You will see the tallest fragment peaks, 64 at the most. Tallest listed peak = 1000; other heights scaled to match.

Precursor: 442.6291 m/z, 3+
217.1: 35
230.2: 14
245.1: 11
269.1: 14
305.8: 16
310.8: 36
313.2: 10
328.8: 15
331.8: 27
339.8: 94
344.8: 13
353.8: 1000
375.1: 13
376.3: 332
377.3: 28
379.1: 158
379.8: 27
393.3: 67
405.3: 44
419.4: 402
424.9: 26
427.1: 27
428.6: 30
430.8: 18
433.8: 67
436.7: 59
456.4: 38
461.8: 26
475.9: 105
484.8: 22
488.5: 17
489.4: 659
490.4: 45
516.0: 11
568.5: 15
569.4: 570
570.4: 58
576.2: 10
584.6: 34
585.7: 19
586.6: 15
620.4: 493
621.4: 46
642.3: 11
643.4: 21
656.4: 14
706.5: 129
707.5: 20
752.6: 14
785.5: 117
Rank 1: [TMT6plex]-LLLHMLK[TMT6plex] (toss-up, 60%) or [TMT6plex]-LIIHMLK[TMT6plex] (long shot, 35%)
Observed mass: 1324.865 Da
Fragment ions for the first candidate: 310.8 y3^2; 353.8 b4^2; 376.3 y1; 377.3 y1 M+1; 379.1 y4^2; 419.4 b5^2; 456.4 b2; 475.9 b6^2; 489.4 y2; 490.4 y2 M+1; 569.4 b3; 570.4 b3 M+1; 620.4 y3; 621.4 y3 M+1; 706.5 b4; 707.5 b4 M+1

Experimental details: The sample was sourced from Homo sapiens. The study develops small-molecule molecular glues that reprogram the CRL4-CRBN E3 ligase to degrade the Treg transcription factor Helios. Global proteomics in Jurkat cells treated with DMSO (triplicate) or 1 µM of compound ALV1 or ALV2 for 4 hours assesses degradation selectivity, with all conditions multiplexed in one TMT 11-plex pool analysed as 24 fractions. Experimental condition: run type: fraction series; strain: Jurkat; material: cells; health: T-cell acute lymphoblastic leukemia cell line; time: 4 hours; tmt channels: vehicle (DMSO) x3, ALV1 1 µM, ALV2 1 µM; fraction: 10. Enzymatic digestion was performed using trypsin. Mass spectrometer: Orbitrap Fusion Lumos. Fragmentation method: CID. Fragment tolerance: 0.5 m/z.